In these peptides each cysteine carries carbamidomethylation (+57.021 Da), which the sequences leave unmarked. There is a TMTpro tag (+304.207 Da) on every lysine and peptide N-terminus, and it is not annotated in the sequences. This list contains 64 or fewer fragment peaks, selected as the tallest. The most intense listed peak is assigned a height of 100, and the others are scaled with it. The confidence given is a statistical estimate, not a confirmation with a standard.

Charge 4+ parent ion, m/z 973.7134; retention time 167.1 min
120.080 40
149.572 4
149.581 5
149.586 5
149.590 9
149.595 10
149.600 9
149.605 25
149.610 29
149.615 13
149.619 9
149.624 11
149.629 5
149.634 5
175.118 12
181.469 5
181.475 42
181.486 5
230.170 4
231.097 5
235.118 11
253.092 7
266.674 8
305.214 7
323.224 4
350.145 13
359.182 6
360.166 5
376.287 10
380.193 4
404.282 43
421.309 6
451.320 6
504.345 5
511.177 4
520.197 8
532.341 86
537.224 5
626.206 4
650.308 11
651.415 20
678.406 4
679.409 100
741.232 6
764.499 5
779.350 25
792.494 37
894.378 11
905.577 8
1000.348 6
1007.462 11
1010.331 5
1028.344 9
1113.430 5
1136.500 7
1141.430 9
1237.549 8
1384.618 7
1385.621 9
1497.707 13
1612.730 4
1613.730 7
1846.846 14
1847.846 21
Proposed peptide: VQFILGTEDDDEEHIPHDLFTELDEICW(ox)R
Certainty: tentative
Alternative assignments: VQFILGTEDDDEEHLPHDLFTELDEICW(ox)R (tentative)
These differ only by I and L, which have the same mass.
Matched peaks for the first candidate: b3+ at 679.409; b2+ at 532.341; b1+ at 404.282; immonium F at 120.080; b4+ at 792.494; y5+ at 779.350; y14+ iso1 at 1847.846; a3+ at 651.415; y14+ at 1846.846; internal-PHD at 350.145; y11+ at 1497.707; y1+ at 175.118; internal-PH at 235.118; y6+ at 894.378; y7+ at 1007.462; y4+ at 650.308; a1+ at 376.287; y10+ iso1 at 1385.621; b5+ at 905.577; y9+ at 1237.549; y3-NH3+ at 520.197; y12+ iso1 at 1613.730; y8+ at 1136.500; y10+ at 1384.618; intact tag at 305.214; internal-HD at 253.092; y2-H2O+ at 359.182; a4+ at 764.499; y2-NH3+ at 360.166; internal-TE at 231.097; a2+ at 504.345; y3+ at 537.224; internal-DEEH at 511.177; y12+ at 1612.730; internal-EHI at 380.193

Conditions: The study's record names Homo sapiens and Mus musculus. The study tests whether the enzyme PCMT1 forms the C-terminal cyclic imide degron recognised by cereblon (CRBN), and how PCMT1 and CRBN regulate substrates such as GLUL and PPA1. The deposited runs are high-pH fractions of one TMT-multiplexed proteome of hippocampus from wild-type and Crbn knockout mice, with 4 mice per genotype. The peptides come from proteins digested with trypsin. Instrument and fragmentation method: Orbitrap Eclipse, HCD.